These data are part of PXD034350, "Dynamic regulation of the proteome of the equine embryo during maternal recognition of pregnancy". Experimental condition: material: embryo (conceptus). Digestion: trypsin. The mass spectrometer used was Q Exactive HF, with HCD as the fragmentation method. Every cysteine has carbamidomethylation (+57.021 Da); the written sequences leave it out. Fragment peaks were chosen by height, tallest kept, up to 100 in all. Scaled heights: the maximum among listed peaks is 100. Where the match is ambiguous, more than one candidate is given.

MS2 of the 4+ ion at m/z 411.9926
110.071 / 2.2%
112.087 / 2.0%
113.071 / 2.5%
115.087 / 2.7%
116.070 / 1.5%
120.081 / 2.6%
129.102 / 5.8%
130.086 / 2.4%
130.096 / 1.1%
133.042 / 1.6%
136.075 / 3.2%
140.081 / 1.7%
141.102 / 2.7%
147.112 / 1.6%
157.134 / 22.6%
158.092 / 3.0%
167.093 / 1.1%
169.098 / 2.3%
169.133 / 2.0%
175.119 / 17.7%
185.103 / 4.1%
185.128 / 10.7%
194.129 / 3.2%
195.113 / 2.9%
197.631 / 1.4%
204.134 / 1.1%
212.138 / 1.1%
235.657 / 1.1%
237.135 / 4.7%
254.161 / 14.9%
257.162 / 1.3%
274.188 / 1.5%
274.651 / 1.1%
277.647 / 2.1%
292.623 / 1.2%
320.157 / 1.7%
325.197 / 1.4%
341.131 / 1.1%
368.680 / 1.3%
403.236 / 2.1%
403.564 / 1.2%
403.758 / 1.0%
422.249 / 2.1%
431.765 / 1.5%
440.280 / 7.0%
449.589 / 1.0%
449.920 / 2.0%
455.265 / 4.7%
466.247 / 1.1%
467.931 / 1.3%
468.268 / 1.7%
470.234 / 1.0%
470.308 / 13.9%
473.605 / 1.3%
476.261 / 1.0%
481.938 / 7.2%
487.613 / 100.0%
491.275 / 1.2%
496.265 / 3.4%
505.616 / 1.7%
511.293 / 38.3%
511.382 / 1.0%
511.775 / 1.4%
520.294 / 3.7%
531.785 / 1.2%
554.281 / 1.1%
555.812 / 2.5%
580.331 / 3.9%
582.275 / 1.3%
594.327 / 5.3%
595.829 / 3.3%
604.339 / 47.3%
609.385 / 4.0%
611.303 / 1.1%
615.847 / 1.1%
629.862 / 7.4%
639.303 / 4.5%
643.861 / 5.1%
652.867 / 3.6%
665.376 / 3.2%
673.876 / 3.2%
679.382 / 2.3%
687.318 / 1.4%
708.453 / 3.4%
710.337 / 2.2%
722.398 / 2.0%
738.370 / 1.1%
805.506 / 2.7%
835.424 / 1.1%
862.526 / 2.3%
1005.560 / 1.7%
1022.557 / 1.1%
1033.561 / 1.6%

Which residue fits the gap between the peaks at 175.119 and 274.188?
Here the gap is 99.069, a match for valine (V) with its residue mass of 99.068.

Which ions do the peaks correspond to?
y1 at 175.119; y2 at 274.188; y4 at 470.308; y4 2+ at 235.657; y8 2+ at 440.280; y9 2+ at 520.294; y10 2+ at 555.812; y11 2+ at 604.339; y12 3+ at 455.265; y13 3+ at 487.613; y14 3+ at 511.293; b2 at 185.128; y1-NH3 at 158.092; y2-NH3 at 257.162; y5-NH3 at 609.385; y6-NH3 at 708.453; y7-NH3 at 805.506; y8-NH3 at 862.526; y8-NH3 2+ at 431.765; y9-NH3 at 1022.557; y11-NH3 2+ at 595.829; y12-NH3 2+ at 673.876; y13-NH3 2+ at 722.398; a2 at 157.134; int(AP-CO) at 141.102; int(AP) at 169.098; int(PR) at 254.161; int(APR) at 325.197; int(APRP) at 422.249; int(PRPACG) at 639.303; Imm-R-NH3 at 112.087; Imm-C(cam) at 133.042

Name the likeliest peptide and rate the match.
{"IAPRPACGPVRPVVR": 0.99}

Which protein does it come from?
60S ribosomal protein L13 (RPL13, F6ZX61), residues 46 to 60.